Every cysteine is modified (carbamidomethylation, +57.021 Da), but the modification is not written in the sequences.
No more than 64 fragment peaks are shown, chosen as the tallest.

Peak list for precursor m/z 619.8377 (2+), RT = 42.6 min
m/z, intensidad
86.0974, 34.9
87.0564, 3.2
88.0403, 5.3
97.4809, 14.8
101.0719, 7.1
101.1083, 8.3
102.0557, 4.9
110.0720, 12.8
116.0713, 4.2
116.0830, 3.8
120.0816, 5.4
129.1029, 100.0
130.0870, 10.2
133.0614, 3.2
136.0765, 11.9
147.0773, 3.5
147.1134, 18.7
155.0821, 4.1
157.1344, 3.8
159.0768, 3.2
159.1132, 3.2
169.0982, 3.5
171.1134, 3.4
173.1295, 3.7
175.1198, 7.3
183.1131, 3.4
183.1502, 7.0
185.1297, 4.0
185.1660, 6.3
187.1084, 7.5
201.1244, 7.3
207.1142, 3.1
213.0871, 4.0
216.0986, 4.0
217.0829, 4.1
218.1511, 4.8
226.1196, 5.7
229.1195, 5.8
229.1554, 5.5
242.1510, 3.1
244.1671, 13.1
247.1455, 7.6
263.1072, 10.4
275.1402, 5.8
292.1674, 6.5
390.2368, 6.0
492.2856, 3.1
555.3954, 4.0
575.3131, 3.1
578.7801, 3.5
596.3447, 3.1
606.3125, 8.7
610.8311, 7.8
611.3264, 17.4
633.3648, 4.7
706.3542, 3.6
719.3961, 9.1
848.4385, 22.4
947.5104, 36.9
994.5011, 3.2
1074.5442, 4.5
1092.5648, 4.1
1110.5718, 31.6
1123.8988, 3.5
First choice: KYVELSEGSVK 99%
Calculated mass: 1237.6554 Da
Mass error: +4.4 ppm
Intensity explained: 68%
Bonds covered: 7 of 10
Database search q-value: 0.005
Specificity: one end was not made by the enzyme
Residues whose order the peaks leave open: S6-E7, G8-V10
Matched peaks:
86.0974	imm. L/I
101.1083	a1
102.0557	imm. E
129.1029	y1-18
130.0870	y1-17
136.0765	imm. Y
147.1134	y1
159.1132	internal SV-28
169.0982	internal SV-18
173.1295	internal LS-28
183.1131	internal LS-18
187.1084	internal SV
201.1244	internal LS
217.0829	internal SE
229.1195	internal VE
229.1554	y2-17
275.1402	b2-17
292.1674	b2
390.2368	y4
606.3125	y6
610.8311	p-18^2
611.3264	p-17^2
633.3648	b5
719.3961	y7
848.4385	y8
947.5104	y9
1074.5442	b10-18
1092.5648	b10
1110.5718	y10

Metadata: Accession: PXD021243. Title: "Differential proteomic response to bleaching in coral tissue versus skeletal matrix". Sample conditions: organism: Montipora capitata; material: skeletal matrix; treatment: non-bleached. Proteins were cut into peptides with trypsin. Setup: Q Exactive, HCD.